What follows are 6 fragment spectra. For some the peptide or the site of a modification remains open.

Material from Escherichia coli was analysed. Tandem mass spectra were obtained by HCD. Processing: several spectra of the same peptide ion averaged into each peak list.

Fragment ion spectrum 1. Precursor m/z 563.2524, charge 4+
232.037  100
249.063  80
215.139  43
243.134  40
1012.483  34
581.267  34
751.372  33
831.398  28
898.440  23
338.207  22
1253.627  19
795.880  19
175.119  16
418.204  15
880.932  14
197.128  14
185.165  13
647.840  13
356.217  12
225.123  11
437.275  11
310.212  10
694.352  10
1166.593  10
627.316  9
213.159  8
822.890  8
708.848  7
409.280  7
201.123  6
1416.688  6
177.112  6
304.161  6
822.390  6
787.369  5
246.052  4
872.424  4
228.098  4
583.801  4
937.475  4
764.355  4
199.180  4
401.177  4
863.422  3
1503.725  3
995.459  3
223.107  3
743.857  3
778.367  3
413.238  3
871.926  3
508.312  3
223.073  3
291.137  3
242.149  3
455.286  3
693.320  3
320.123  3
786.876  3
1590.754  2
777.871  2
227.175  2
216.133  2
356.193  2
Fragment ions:
y1	175.119
y2	304.161
y3	418.204
y4	581.267
y4^2+	291.137
y5	694.352
y6	751.372
y7	898.440
y8	1012.483
b2	243.134
b3	356.217
b4	455.286
b6	693.320
y3-17	401.177
y8-17	995.459
b2-18	225.123
b3-18	338.207
b4-18	437.275
b5-18	508.312
a2	215.139
int. IV-28	185.165
int. LI-28	199.180
int. IV	213.159
int. SK	216.133
int. LI	227.175
Best candidate: ELIVAS[+79.9663]SY[+79.9663]SKNFGLYNER (confidence 0.45); alternatively ELIVAS[+79.9663]S[+79.9663]YSKNFGLYNER (confidence 0.15); alternatively ELIVASS[+79.9663]Y[+79.9663]SKNFGLYNER (confidence 0.15); alternatively ELIVAS[+79.9663]SYS[+79.9663]KNFGLYNER (confidence 0.10)
The site of the modification is ambiguous.
Source protein: Aspartate aminotransferase (aspC, P00509)

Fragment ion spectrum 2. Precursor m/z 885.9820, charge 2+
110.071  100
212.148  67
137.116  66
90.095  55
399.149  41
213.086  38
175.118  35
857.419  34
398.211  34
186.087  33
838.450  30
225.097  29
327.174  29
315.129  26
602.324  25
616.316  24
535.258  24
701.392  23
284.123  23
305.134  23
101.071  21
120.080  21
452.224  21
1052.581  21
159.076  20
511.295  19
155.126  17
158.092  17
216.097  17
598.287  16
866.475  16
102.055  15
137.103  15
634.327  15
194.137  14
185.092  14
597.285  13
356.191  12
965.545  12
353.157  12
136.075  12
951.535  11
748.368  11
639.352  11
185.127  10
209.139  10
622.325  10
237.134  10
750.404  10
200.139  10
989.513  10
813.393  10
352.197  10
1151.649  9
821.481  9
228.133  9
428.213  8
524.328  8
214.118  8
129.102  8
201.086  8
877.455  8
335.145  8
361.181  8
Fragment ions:
y1	155.126
y2	212.148
y3	327.174
y4	398.211
y5	511.295
y6	639.352
y8	866.475
y9	965.545
y14^2+	750.404
b2	159.076
y1-18	137.116
y2-18	194.137
y6-17	622.325
imm Q	101.071
Best candidate: TGIPDADK[+8.0142]VNIQIADGK[+8.0142] (confidence 0.99)
Elemental formula: C63[13C]12H127N17[15N]4O27 | Calculated monoisotopic mass: 1769.9494 Da | Source protein: Potassium binding protein Kbp (kbp, P0ADE6)

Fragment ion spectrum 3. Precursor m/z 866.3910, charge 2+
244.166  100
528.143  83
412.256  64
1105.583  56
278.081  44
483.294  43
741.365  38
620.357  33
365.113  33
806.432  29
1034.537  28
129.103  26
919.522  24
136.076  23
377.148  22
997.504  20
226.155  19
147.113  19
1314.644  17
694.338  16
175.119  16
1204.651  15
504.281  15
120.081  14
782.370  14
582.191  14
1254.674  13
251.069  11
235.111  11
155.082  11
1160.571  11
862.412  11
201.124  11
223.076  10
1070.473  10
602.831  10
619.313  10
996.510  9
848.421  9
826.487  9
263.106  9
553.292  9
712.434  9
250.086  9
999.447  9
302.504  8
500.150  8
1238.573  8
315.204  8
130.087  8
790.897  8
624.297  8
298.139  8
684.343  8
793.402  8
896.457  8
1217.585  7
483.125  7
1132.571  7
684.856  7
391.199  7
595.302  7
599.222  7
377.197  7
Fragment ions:
y1	147.113
y2	244.166
y3	315.204
y4	412.256
y5	483.294
y6	620.357
y7	806.432
y8	919.522
y9	1034.537
y10	1105.583
y10^2+	553.292
y11	1204.651
y11^2+	602.831
b4	528.143
y1-18	129.103
y1-17	130.087
y2-18	226.155
int. HAPA	377.197
Best candidate: C[+79.9663]VNMVADLWHAPAPK (confidence 0.99)
Elemental formula: C74H115N20O22PS2 | Calculated monoisotopic mass: 1730.7674 Da

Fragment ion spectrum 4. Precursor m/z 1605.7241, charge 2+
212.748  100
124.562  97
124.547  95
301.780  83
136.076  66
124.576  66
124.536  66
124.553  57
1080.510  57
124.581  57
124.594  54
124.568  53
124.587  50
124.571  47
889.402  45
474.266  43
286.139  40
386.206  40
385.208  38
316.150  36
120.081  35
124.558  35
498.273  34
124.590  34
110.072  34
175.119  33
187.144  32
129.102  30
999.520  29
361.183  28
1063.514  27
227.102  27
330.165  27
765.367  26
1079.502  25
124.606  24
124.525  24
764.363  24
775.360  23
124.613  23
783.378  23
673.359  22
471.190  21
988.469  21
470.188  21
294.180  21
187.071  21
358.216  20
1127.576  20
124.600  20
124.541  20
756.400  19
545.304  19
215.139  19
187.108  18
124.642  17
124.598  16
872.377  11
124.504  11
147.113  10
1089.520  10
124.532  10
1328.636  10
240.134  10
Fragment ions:
y1	175.119
y3	361.183
y4	474.266
y5	545.304
y6	673.359
y10	1063.514
y12	1328.636
b3	386.206
b6	775.360
b7	889.402
b8	988.469
y7-64	756.400
y10-64	999.520
y11-64	1127.576
b2-17	240.134
b7-17	872.377
b13-98^2+	764.363
imm H	110.072
imm Y	136.076
Best candidate: KQEPYENVT[+79.9663]LDVEEQHQGSVM[+15.9949]QALGER (confidence 0.85)
Elemental formula: C131H209N38O52PS | Calculated monoisotopic mass: 3209.4336 Da | Source protein: Large ribosomal subunit assembly factor BipA (bipA, P0DTT0)

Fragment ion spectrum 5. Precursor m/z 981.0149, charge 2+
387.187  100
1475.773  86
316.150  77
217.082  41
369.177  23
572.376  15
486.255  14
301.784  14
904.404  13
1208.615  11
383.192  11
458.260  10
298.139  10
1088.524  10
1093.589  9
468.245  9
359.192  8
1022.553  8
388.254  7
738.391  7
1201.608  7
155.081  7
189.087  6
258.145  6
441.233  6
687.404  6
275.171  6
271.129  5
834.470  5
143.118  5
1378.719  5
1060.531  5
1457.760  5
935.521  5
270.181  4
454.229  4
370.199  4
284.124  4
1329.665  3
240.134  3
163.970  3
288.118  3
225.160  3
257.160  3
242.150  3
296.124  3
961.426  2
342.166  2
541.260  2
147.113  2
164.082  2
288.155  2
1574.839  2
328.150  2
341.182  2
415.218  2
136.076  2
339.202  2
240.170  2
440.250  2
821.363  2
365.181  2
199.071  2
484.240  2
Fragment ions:
y1	147.113
y2	275.171
y3	388.254
y5	572.376
y6	687.404
y7	834.470
y8	935.521
y9	1022.553
y10	1093.589
y11	1208.615
y13	1378.719
y14	1475.773
y14^2+	738.391
y15	1574.839
b2	217.082
b3	316.150
b4	387.187
b5	486.255
y2-18	257.160
y2-17	258.145
y14-18	1457.760
b2-18	199.071
b3-18	298.139
b4-18	369.177
b5-18	468.245
a2	189.087
a3	288.155
a4	359.192
a5	458.260
int. PG	155.081
int. IQ	242.150
int. VAV	270.181
int. PGID	383.192
int. PGIDA	454.229
int. PGIDAS	541.260
Best candidate: SEVAVPGIDASTFDGI[+14.0157]IQK (confidence 0.99)
Elemental formula: C87H141N21O30 | Calculated monoisotopic mass: 1960.0153 Da | Source protein: Peroxiredoxin OsmC (osmC, P0C0L2)

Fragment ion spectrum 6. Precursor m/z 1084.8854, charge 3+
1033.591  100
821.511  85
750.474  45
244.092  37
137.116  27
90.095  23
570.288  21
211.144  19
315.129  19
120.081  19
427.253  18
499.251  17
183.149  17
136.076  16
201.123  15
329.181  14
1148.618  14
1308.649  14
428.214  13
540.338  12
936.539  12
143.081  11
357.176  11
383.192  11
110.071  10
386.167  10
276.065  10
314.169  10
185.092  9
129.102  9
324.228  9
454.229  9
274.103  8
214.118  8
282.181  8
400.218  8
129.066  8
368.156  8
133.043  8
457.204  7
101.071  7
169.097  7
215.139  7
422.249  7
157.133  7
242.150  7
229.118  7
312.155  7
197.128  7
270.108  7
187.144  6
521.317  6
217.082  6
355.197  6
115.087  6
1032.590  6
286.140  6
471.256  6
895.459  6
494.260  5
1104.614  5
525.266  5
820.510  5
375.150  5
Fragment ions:
b2	129.066
b3	244.092
b4	357.176
b5	428.214
b6	499.251
b7	570.288
a2	101.071
a4	329.181
a5	400.218
a6	471.256
imm C(cam)	133.043
Best candidate: AGDIAAAIGLK[+57.0215]DVTTGDTLC[+57.0215]DPDAPIILE[+57.0215]R[+57.0215] (confidence 0.10); alternatively AGDIAAAIGLK[+57.0215]DVTTGDTLC[+57.0215]D[+57.0215]PDAPIILER[+57.0215] (confidence 0.10); alternatively AGDIAAAIGLK[+57.0215]DVTTGDTLC[+57.0215]DPD[+57.0215]APIILER[+57.0215] (confidence 0.10); alternatively AGDIAAAIGLK[+57.0215]D[+57.0215]VTTGDTLC[+57.0215]DPDAPIILER[+57.0215] (confidence 0.05)
The site of the modification is ambiguous.